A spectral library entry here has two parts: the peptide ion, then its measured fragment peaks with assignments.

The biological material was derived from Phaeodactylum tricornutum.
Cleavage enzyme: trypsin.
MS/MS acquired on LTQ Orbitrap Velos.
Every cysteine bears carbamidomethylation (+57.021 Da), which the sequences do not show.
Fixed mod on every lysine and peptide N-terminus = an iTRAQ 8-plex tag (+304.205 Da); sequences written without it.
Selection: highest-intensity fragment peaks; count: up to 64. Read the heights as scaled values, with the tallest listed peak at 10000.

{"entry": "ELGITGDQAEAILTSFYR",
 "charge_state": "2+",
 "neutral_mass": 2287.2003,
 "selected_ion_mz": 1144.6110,
 "data": {"112.087": [386, "R-NH3 immonium"], "136.076": [523, "Y immonium"], "141.101": 461, "145.108": 651, "149.116": 372, "163.111": 342, "175.119": [3230, "y1"], "201.184": 1869, "203.184": 836, "205.192": 574, "219.194": 936, "221.194": 360, "274.103": [490, "TGD internal"], "283.144": 328, "304.228": 420, "305.209": 800, "312.157": 427, "321.155": [980, "y2-NH3"], "329.143": [365, "QAE internal"], "338.184": [646, "y2"], "386.174": 573, "400.183": [399, "QAEA internal"], "406.258": [1440, "a1"], "431.228": 301, "433.248": 389, "434.252": [10000, "b1"], "459.226": 455, "468.217": [502, "y3-NH3"], "485.249": [518, "y3"], "519.343": [1155, "a2"], "547.336": [2474, "b2"], "559.803": 336, "572.287": [1069, "y4"], "602.521": 306, "604.358": [4802, "b3"], "673.340": [1042, "y5"], "689.448": [969, "a4"], "717.445": [1541, "b4"], "718.433": 380, "786.422": [685, "y6"], "818.474": 598, "899.515": [418, "y7"], "970.536": [1985, "y8"], "990.536": [532, "b7"], "1099.582": [590, "y9"], "1170.613": [790, "y10"], "1171.628": [895, "b9-H2O"], "1280.654": [435, "y11-H2O"], "1281.658": [613, "y11-NH3"], "1298.672": [3171, "y11"], "1318.695": [505, "b10"], "1319.679": 315, "1470.715": [1131, "y13"], "1471.734": 1166, "1527.758": 423, "1528.776": 453, "1554.783": 321, "1571.769": [1437, "y14"], "1573.769": 444, "1741.867": [1145, "y16"], "1854.978": [905, "y17"], "1855.944": 866, "1966.927": 379, "1984.004": 1228}}
Match confidence: firm, 99%

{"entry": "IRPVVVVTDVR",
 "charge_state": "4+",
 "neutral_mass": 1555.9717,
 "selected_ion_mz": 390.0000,
 "data": {"136.076": 888, "139.076": 298, "141.094": 218, "143.101": 245, "145.103": 210, "145.108": 206, "147.109": 304, "153.109": 727, "157.097": 301, "158.081": 391, "161.111": 330, "162.094": 278, "163.110": 217, "169.086": 541, "170.116": 358, "175.119": [1009, "y1"], "188.111": 406, "201.185": 209, "219.193": 224, "223.201": 320, "245.634": [371, "y4^2"], "260.148": 368, "274.187": [4919, "y2"], "285.682": 249, "305.210": [999, "whole tag"], "323.216": 617, "345.555": 292, "355.174": 1016, "364.738": 323, "371.764": 704, "373.187": 336, "375.235": 231, "383.895": 200, "385.258": 290, "385.498": [1347, "parent-H2O^4"], "385.763": [2941, "b4^2"], "404.277": 220, "414.272": 1410, "418.291": [518, "b1"], "420.793": 207, "421.298": 2844, "434.795": 762, "435.296": [10000, "b5^2"], "451.315": 1200, "470.835": 1257, "474.245": 1331, "477.296": 283, "484.329": 377, "484.830": [8989, "b6^2"], "490.261": [4044, "y4"], "500.247": 255, "534.262": 399, "534.366": [1183, "b7^2"], "543.369": 367, "571.322": [953, "y5-H2O"], "589.329": [2259, "y5"], "614.375": 614, "661.358": 450, "670.383": [337, "y6-H2O"], "679.369": 435, "688.396": [317, "y6"], "770.502": 213, "869.584": [1124, "b5"], "968.641": 379}}
Match confidence: firm, 99%